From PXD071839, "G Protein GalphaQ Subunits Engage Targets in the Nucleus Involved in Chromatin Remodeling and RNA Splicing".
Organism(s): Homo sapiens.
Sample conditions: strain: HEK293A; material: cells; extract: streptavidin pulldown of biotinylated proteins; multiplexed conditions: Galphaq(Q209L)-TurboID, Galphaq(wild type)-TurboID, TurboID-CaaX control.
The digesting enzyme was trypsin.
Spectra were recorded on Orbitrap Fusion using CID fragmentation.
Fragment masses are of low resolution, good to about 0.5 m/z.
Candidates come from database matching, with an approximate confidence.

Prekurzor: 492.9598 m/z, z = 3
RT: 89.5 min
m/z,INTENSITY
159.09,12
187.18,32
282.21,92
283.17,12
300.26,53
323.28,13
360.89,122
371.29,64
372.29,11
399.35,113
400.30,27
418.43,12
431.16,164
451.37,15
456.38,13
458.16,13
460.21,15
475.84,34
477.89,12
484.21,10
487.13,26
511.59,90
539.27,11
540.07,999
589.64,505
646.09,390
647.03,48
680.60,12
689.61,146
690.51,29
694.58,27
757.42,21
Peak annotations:
mz,ion
360.89,y3^2 +LRK(+304.21)
475.84,y5^2 +DD
511.59,y6^2 +A
540.07,y7^2 +G
589.64,y8^2 +V
646.09,y9^2 +L
431.16,y9^3
689.61,y10^2 +S
187.18,b2 +VS
300.26,b3 +L
399.35,b4 +V
456.38,b5 +G
757.42,b8 +ADD
282.21,b3-H2O
371.29,a4
487.13,precursor-H2O^3
400.30,b4 13C
Interpretation: VSLVGADDLRK(+304.21) (confidence 99%)
Calculated mass: 1475.8632 Da; Precursor mass error: -3.8 ppm; Bonds covered: 7 of 10; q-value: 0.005; Protein: Protein scribble homolog (SCRIB, Q14160); Taxon: Homo sapiens; Measured neutral mass: 1475.858 Da